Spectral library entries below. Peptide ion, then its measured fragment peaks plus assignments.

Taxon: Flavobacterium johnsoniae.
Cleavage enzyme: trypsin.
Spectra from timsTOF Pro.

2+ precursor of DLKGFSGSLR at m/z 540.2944
261.20 <3>
317.11 <3>
353.03 <3>
359.13 <3>
361.19 <2>
408.72 <4>
409.72 <4>
414.23 <5> b4
416.24 <4>
417.73 <5> y8-NH3++
418.27 <3>
428.97 <2>
438.72 <5>
462.20 <4>
474.29 <4>
487.78 <4>
492.07 <4>
510.24 <2>
517.28 <2>
519.29 <24> y5
531.29 <4> prec-H2O++
531.80 <13>
533.34 <3>
542.25 <5>
545.28 <1>
594.83 <5>
620.27 <2>
633.34 <2>
634.31 <2>
666.33 <5>
666.36 <2> y6
667.36 <7>
707.37 <4>
715.41 <2>
723.38 <100> y7
733.35 <3>
757.35 <2>
760.54 <1>
770.33 <3>
780.42 <3>
830.17 <1>
831.49 <1>
851.47 <7>
851.47 <33> y8
861.47 <3>
866.40 <3>
934.48 <1>
964.55 <15> y9
1079.59 <91> prec
Estimated probability: 0.99

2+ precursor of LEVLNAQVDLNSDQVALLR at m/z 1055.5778
243.13 <4> b2
288.20 <8> y2
299.17 <2> internal-LNA
341.22 <3>
342.20 <9> b3
356.22 <3>
383.18 <4>
401.29 <3> y3
402.28 <4>
428.30 <2>
437.22 <2>
440.29 <3>
456.29 <5>
472.31 <4>
493.25 <2>
510.28 <3>
552.30 <3> b5-NH3
553.25 <3>
571.39 <8> y5
612.37 <2> a6
622.38 <4>
623.33 <6> b6-NH3
623.35 <2>
624.35 <4>
640.37 <15> b6
655.35 <3>
666.31 <2>
699.45 <3> y6
751.40 <6> b7-NH3
754.40 <6>
768.43 <8> b7
770.43 <3>
771.41 <3> y14++
814.47 <3> y7
820.43 <2>
828.94 <4>
836.48 <2>
843.42 <3>
867.49 <14> b8
876.98 <3>
885.98 <2>
901.50 <9> y8
924.49 <3>
1007.99 <3>
1015.56 <10> y9
1017.55 <4>
1033.58 <5>
1037.58 <3>
1041.84 <3>
1057.51 <3>
1071.51 <4>
1095.59 <4> b10
1121.55 <4>
1128.64 <2> y10
1129.61 <4>
1225.68 <3> y11-H2O
1227.65 <4>
1243.66 <11> y11
1244.65 <2>
1343.76 <3>
1471.76 <3>
1868.01 <14> y17
2092.12 <33>
2110.15 <100> prec
Estimated probability: 0.99